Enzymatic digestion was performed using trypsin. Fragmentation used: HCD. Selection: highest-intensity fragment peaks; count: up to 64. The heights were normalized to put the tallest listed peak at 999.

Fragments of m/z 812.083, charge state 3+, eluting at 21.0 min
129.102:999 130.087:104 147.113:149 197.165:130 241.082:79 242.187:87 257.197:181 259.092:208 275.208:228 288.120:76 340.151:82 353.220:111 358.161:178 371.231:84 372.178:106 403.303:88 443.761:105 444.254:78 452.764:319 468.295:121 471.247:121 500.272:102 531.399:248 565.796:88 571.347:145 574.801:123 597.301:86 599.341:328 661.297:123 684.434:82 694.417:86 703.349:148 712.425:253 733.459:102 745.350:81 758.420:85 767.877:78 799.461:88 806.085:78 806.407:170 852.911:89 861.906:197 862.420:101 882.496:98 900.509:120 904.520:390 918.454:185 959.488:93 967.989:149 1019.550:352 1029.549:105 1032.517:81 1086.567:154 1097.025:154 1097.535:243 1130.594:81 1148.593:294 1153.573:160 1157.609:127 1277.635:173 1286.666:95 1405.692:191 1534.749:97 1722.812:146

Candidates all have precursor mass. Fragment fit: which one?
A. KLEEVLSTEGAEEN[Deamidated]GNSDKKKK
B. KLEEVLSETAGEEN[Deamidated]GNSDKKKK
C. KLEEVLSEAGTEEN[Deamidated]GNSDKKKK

It is A, KLEEVLSTEGAEEN[Deamidated]GNSDKKKK. The b and y ions that match come to 32 for A, 29 for B and 26 for C.

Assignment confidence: near certain
Peaks accounted for:
y(1)-H2O: 129.102
y(1)-NH3: 130.087
y(1): 147.113
int(EE-H2O): 241.082
b(2): 242.187
y(2)-H2O: 257.197
int(EE): 259.092
y(2): 275.208
int(TEG): 288.120
int(EEV-H2O): 340.151
b(3)-H2O: 353.220
int(EEV): 358.161
b(3): 371.231
int(LEE): 372.178
y(3): 403.303
y(8)-H2O^2: 443.761
y(8)-NH3^2: 444.254
y(8)^2: 452.764
int(LEEV): 471.247
b(4): 500.272
y(4): 531.399
y(10)-H2O^2: 565.796
a(5): 571.347
y(10)^2: 574.801
b(5): 599.341
a(6): 684.434
b(6)-H2O: 694.417
y(13)^2: 703.349
b(6): 712.425
y(6): 733.459
y(14)^2: 767.877
b(7): 799.461
precursor-H2O^3: 806.085
precursor-NH3^3: 806.407
y(16)-H2O^2: 852.911
y(16)^2: 861.906
b(8)-H2O: 882.496
b(8): 900.509
y(8): 904.520
y(17)^2: 918.454
y(18)^2: 967.989
y(9): 1019.550
b(9): 1029.549
y(19)^2: 1032.517
b(10): 1086.567
y(20)^2: 1097.025
y(20)^2 iso1: 1097.535
y(10)-H2O: 1130.594
y(10): 1148.593
y(21)^2: 1153.573
b(11): 1157.609
y(11): 1277.635
y(13): 1405.692
y(14): 1534.749
y(16): 1722.812